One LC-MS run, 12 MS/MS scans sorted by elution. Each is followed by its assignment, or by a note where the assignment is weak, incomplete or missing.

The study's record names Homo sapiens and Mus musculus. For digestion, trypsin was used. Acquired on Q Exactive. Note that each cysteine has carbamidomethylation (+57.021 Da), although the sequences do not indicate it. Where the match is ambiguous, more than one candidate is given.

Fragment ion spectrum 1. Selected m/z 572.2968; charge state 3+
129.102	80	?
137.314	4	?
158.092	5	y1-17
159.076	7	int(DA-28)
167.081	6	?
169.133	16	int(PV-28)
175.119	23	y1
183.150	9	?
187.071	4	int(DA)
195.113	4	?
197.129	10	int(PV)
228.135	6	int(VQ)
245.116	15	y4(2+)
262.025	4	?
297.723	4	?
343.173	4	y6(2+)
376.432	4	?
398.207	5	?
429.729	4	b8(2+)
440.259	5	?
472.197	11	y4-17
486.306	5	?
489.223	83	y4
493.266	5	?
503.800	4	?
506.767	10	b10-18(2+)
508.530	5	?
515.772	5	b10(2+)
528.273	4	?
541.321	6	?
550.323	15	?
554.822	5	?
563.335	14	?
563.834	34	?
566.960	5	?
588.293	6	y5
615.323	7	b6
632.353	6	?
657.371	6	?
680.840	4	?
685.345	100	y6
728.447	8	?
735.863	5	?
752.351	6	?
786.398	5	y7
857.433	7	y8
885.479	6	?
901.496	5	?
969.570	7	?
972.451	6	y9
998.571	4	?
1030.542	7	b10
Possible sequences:
1) KVQMGAKDATPVPCGR - 0.99
Monoisotopic mass: 1713.8654 Da
Error: +1.8 ppm
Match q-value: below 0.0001
Protein match: DNA-directed RNA polymerase, mitochondrial (POLRMT, O00411)
Organism: Homo sapiens

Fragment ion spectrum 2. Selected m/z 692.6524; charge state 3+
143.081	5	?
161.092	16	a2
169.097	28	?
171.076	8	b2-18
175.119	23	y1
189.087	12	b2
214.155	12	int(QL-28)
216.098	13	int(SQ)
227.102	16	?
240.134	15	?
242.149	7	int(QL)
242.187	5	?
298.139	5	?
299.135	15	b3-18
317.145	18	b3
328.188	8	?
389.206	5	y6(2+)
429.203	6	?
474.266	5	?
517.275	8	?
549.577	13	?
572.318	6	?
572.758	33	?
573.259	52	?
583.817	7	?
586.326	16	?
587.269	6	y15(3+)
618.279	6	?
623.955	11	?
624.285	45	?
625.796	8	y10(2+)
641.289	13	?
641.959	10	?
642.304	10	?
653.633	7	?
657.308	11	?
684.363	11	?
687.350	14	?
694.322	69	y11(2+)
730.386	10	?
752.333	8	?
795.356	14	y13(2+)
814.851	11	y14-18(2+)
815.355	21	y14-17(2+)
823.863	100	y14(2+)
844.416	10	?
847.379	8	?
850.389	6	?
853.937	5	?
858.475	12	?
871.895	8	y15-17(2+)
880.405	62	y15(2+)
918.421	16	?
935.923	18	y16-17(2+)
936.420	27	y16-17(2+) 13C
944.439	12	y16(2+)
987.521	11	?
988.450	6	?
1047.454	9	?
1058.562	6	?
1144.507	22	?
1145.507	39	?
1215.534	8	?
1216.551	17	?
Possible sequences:
1) TSQLGSDHENTEEVSMRR - 0.90
Monoisotopic mass: 2074.9338 Da
Error: +0.8 ppm
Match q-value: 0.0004
Protein match: 12S rRNA N(4)-cytidine methyltransferase METTL15 (METTL15, A6NJ78)
Organism: Homo sapiens
Probable second peptide in the scan: APAPEAEDEEVAR/2 at m/z 692.32, with b2 169.097, b3 240.134, y4 474.266, y7 847.379, y8 918.421, y9 1047.454, y10 1144.507

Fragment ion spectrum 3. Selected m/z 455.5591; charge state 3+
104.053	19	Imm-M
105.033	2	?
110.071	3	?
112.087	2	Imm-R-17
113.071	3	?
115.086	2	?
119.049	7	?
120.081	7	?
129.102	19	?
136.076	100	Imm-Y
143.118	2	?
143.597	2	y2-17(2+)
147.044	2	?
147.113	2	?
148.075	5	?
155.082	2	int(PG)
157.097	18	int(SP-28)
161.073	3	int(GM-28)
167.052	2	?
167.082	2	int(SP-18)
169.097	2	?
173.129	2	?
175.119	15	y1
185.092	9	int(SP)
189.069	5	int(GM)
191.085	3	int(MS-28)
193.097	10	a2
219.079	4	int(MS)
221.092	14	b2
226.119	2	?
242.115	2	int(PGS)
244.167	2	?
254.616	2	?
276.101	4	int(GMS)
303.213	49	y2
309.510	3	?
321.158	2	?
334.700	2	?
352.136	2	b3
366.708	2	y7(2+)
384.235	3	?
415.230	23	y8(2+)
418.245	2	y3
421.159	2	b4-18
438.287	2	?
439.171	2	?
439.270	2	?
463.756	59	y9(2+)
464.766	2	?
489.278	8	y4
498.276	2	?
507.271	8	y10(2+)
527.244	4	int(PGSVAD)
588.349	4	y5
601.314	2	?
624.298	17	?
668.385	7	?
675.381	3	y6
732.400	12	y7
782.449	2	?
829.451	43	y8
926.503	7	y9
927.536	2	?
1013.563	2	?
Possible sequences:
1) YGMSPPGSVADKR - 0.99
Monoisotopic mass: 1363.6554 Da
Error: +0.0 ppm
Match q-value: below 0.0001
Protein match: Large ribosomal subunit protein uL24m (MRPL24, Q96A35)
Organism: Homo sapiens

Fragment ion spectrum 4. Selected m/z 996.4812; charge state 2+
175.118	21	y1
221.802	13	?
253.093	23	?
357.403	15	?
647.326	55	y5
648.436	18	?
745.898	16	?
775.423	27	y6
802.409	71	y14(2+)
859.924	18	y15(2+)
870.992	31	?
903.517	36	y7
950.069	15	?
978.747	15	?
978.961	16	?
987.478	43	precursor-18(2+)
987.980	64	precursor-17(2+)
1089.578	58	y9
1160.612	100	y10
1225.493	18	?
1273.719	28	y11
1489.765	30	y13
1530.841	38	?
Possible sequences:
1) AAMDNSEIAGEKKSAQWR - 0.99
Monoisotopic mass: 1990.9531 Da
Error: -2.6 ppm
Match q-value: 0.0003
Protein match: MICOS complex subunit MIC60 (IMMT, Q16891)
Organism: Homo sapiens

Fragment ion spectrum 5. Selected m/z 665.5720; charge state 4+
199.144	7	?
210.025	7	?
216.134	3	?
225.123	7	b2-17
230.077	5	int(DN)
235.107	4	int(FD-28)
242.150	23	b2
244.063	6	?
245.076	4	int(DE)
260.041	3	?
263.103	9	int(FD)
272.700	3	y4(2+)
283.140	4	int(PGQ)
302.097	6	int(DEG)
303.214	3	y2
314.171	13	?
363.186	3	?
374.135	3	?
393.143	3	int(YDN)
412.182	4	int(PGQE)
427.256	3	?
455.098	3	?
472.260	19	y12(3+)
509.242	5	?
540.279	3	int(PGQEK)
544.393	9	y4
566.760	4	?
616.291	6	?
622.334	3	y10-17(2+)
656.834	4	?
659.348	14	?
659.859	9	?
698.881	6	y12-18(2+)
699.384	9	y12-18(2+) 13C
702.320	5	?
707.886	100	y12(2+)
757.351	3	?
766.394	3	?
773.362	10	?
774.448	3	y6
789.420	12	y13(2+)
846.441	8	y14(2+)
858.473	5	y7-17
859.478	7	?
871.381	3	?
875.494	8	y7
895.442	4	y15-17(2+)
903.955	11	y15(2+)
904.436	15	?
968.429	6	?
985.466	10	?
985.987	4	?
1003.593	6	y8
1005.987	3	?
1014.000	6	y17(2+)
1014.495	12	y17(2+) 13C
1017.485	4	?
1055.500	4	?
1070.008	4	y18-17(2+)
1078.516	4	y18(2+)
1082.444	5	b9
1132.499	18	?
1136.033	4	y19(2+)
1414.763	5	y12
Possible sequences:
1) IQFDEGYDNYPGQEKTDDLKKR - 0.99
Monoisotopic mass: 2658.2562 Da
Error: +1.0 ppm
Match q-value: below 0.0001
Protein match: Small ribosomal subunit protein mS31 (MRPS31, Q92665)
Organism: Homo sapiens
Probable second peptide in the scan: VVDLMAHMASKE/2 at m/z 665.83, with b2 199.144, b3 314.171, y3 363.186, b4 427.256, y6 702.320, b7 766.394, y7 773.362, y9 1017.485, b10 1055.500

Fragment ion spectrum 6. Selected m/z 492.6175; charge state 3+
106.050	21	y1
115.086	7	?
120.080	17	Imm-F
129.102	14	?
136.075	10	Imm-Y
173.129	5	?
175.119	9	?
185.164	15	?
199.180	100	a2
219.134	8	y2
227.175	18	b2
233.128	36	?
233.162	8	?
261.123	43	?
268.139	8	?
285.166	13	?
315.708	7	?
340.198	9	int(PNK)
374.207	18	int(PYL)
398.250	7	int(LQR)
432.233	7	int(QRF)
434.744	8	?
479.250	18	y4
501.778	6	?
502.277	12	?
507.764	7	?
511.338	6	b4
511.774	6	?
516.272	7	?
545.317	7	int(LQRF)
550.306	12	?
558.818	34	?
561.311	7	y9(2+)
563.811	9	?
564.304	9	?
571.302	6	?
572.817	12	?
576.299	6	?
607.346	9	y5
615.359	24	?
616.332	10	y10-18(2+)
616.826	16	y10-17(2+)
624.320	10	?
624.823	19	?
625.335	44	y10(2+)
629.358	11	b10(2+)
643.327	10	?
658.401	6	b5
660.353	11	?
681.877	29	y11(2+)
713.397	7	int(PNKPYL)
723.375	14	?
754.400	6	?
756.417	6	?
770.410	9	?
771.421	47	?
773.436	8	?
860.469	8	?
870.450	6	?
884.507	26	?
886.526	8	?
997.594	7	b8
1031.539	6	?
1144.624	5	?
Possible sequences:
1) LLQRFPNKPYLS - 0.99
Monoisotopic mass: 1474.8296 Da
Error: +0.7 ppm
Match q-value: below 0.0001
Protein match: Small ribosomal subunit protein mS37 (CHCHD1, Q96BP2)
Organism: Homo sapiens

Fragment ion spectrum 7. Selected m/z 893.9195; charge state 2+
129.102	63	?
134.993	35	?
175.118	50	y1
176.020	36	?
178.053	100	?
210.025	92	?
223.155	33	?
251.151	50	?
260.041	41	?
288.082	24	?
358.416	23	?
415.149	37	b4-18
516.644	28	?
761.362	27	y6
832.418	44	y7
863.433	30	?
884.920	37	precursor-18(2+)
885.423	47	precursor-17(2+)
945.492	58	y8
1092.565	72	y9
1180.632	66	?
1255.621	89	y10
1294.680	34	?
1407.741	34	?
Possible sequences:
1) ESSEVYFLATQYHGR - 0.90
Monoisotopic mass: 1785.8322 Da
Error: -4.3 ppm
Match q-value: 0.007
Protein match: rRNA methyltransferase 2, mitochondrial (MRM2, Q9UI43)
Organism: Homo sapiens

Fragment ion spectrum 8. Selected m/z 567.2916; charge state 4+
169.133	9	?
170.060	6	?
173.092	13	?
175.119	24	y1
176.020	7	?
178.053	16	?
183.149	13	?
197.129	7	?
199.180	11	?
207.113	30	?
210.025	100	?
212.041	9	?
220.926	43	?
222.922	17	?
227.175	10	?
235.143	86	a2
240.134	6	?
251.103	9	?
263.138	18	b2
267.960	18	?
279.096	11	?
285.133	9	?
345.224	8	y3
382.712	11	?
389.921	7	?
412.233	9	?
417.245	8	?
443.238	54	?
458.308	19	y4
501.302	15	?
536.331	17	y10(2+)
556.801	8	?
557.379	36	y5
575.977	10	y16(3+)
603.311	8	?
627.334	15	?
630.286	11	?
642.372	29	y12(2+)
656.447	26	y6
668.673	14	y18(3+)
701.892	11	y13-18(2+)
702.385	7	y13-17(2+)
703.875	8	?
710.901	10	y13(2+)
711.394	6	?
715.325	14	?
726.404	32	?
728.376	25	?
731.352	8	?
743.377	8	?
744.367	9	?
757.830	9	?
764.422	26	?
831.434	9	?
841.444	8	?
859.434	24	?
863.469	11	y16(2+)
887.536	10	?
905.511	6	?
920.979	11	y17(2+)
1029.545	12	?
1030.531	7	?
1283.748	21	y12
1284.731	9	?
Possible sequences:
1) YVYDSAFHPDTGEKVVLIGR - 0.99
Monoisotopic mass: 2265.1430 Da
Error: -2.5 ppm
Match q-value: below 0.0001

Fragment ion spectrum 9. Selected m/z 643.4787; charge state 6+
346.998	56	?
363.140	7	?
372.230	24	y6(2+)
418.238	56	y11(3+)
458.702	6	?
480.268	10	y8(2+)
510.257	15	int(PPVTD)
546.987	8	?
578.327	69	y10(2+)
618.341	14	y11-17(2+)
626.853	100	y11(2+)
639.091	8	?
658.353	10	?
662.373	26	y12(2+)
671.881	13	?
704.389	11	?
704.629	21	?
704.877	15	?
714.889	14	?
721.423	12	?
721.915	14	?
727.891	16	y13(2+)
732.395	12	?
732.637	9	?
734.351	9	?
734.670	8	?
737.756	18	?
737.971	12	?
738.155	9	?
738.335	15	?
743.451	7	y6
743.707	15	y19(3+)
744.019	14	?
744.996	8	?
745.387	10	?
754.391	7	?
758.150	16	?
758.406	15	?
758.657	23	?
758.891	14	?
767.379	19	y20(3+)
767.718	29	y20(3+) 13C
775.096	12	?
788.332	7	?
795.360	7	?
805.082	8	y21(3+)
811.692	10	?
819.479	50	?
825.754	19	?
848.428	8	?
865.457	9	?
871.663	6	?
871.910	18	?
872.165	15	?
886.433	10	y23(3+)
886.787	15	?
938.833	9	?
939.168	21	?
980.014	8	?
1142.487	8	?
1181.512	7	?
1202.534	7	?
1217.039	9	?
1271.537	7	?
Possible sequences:
1) ATSLGRPEEEEDELAHRCSSFMAPPVTDLGELRR - 0.90
Monoisotopic mass: 3854.8316 Da
Error: -0.8 ppm
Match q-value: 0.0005
Protein match: Oxygen-dependent coproporphyrinogen-III oxidase, mitochondrial (CPOX, P36551)
Organism: Homo sapiens

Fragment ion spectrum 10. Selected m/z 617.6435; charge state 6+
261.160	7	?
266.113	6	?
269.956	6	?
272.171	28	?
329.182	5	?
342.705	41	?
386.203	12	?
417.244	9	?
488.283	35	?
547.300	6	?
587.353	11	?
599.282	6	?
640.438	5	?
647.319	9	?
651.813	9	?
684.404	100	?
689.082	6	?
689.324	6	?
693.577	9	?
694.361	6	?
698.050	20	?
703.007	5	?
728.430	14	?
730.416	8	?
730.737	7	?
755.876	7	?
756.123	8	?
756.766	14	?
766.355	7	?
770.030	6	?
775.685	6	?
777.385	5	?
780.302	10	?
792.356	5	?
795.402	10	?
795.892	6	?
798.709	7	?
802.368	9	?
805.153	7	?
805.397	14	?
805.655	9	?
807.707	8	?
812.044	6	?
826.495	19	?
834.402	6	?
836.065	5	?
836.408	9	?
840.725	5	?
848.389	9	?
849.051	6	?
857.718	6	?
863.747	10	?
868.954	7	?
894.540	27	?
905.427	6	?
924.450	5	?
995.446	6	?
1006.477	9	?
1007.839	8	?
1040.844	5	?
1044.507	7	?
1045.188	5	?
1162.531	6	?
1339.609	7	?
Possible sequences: no peptide assigned
Some peaks fit a peptide that may have been co-isolated: TVQGPPTSDDIFEREYKYGAHNYHPLPVALER/6 at m/z 617.48, with b3 329.182, b4 386.203, y3 417.244, y4 488.283, y5 587.353, y6 684.404, y8 894.540

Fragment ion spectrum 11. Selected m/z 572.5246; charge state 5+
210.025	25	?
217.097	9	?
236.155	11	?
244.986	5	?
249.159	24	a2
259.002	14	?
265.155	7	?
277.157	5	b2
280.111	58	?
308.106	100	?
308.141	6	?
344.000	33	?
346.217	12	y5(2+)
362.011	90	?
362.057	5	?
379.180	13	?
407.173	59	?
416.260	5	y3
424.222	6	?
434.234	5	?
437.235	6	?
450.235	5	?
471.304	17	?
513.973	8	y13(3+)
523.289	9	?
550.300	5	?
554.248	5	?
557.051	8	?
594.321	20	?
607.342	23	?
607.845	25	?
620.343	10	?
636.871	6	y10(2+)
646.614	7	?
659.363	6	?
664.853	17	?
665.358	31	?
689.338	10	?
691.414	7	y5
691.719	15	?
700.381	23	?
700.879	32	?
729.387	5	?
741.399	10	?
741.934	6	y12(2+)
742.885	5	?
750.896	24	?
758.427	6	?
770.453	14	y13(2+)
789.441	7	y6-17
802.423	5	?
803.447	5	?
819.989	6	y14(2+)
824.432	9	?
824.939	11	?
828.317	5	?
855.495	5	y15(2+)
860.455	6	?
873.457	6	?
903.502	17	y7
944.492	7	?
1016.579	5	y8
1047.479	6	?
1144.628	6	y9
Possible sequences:
1) YIYNRSPAIAAVGPIKQLPDFKQIR - 0.90
Monoisotopic mass: 2857.5967 Da
Error: -3.5 ppm
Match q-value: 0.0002
Protein match: Mitochondrial-processing peptidase subunit beta (PMPCB, O75439)
Organism: Homo sapiens

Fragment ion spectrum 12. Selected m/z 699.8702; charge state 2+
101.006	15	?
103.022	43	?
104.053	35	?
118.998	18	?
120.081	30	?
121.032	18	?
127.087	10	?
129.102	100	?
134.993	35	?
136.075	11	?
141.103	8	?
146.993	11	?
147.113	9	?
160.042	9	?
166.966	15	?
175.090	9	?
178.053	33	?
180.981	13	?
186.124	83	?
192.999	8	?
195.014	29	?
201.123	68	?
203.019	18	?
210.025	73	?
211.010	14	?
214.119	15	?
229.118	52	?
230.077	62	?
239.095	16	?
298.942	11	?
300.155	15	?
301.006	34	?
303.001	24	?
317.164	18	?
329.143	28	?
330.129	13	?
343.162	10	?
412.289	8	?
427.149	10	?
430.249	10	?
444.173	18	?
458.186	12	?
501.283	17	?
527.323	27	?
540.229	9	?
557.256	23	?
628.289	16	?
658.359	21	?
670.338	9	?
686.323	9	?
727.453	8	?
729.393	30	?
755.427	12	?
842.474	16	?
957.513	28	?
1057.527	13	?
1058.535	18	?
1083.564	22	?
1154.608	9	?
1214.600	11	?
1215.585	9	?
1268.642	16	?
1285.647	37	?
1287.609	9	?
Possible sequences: unknown